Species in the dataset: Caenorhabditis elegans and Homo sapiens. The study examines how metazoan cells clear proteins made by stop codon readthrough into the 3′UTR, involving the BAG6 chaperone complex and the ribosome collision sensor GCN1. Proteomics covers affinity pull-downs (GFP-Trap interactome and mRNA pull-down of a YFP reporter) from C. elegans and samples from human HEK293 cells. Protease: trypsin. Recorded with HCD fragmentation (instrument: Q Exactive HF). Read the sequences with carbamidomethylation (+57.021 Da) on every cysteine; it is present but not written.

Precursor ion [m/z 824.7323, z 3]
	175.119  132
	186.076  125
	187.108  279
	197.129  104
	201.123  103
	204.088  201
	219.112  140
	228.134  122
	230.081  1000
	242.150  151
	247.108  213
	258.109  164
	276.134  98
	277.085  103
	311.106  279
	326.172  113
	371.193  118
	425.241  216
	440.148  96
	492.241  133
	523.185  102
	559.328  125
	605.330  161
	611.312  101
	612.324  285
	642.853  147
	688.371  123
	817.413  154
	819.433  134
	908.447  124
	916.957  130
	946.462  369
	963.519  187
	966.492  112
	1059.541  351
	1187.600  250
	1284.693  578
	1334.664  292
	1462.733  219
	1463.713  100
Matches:
1) YM(+15.99)ETVQELQFQIEEEQRQK - 99%
Formula: C106H166N28O38S
Precursor mass error: +4.5 ppm
Share of listed intensity explained: 39%
Backbone bonds with an ion: 12 of 18
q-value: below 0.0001
Taxon: Caenorhabditis elegans
Identified fragments:
	175.119  132 "?"
	186.076  125 "?"
	187.108  279 "?"
	197.129  104 "?"
	201.123  103 "?"
	204.088  201 "?"
	219.112  140 "?"
	228.134  122 "?"
	230.081  1000 "?"
	242.150  151 "?"
	247.108  213 "b2-CH4SO"
	258.109  164 "?"
	276.134  98 "?"
	277.085  103 "?"
	311.106  279 "b2"
	326.172  113 "?"
	371.193  118 "internal-QEL"
	425.241  216 "?"
	440.148  96 "b3"
	492.241  133 "?"
	523.185  102 "b4-H2O"
	559.328  125 "y4"
	605.330  161 "?"
	611.312  101 "?"
	612.324  285 "?"
	642.853  147 "?"
	688.371  123 "y5"
	817.413  154 "y6"
	819.433  134 "?"
	908.447  124 "y14-NH3++"
	916.957  130 "y14++"
	946.462  369 "y7"
	963.519  187 "?"
	966.492  112 "y15++"
	1059.541  351 "y8"
	1187.600  250 "y9"
	1284.693  578 "?"
	1334.664  292 "y10"
	1462.733  219 "y11"
	1463.713  100 "?"